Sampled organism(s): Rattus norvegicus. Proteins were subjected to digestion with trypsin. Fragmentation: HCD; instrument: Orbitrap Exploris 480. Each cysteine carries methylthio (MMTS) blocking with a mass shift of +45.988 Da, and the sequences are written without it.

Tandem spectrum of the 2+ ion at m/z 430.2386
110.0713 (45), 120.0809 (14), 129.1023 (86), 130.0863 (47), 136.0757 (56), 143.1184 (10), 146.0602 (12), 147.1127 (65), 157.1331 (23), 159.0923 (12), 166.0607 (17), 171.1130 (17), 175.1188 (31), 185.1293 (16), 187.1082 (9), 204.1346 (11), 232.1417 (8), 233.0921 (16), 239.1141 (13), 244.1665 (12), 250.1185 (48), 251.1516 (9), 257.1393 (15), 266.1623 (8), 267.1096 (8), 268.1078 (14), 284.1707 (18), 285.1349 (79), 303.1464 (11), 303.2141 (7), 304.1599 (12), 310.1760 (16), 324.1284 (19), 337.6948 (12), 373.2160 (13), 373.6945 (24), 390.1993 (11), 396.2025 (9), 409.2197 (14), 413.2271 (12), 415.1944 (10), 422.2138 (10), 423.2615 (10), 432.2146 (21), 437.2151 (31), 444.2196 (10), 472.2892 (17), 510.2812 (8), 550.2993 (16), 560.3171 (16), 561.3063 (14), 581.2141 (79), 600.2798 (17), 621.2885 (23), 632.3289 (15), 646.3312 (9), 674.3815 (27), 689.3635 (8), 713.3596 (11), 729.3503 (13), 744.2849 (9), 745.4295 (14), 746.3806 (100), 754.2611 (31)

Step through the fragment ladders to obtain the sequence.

From precursor m/z 430.2386 and charge 2+, the neutral mass comes to 858.463 Da.

Starting from water plus a proton (19.018), the y series reads from the C-terminus:
y1 147.1127: +128.0949 = K
y2 310.1760: +163.0633 = Y
y3 423.2615: +113.0855 = L/I
y4 560.3171: +137.0556 = H
y5 689.3635: +129.0464 = E
y6 746.3806: +57.0171 = G
Between the last y ion and the whole peptide (MH+): 113.09 = L/I

The b ladder begins at 1.007 (a proton) and is read from the N-terminus:
b2 171.1130: +170.1057 = a gap, perhaps A + V, or G + L/I
b4 437.2151: +266.1021 = a gap, perhaps E + H
b5 550.2993: +113.0842 = L/I
b6 713.3596: +163.0603 = Y
Delta mass, final b ion to full peptide (MH+ minus water): 128.10 = K

Assigned peptide LGEHLYK, theoretical mass 858.460 Da. Note that the steps do not separate L from I.

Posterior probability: 99%
Fragment annotation: 147.1127 (y1 +K) | 310.1760 (y2 +Y) | 423.2615 (y3 +L) | 560.3171 (y4 +H) | 689.3635 (y5 +E) | 746.3806 (y6 +G) | 373.6945 (y6(2+)) | 171.1130 (b2 +LG) | 437.2151 (b4 +EH) | 550.2993 (b5 +L) | 713.3596 (b6 +Y) | 129.1023 (y1-H2O) | 130.0863 (y1-NH3) | 729.3503 (y6-NH3) | 143.1184 (a2) | 409.2197 (a4) | 324.1284 (internal GEH) | 110.0713 (imm. H) | 136.0757 (imm. Y)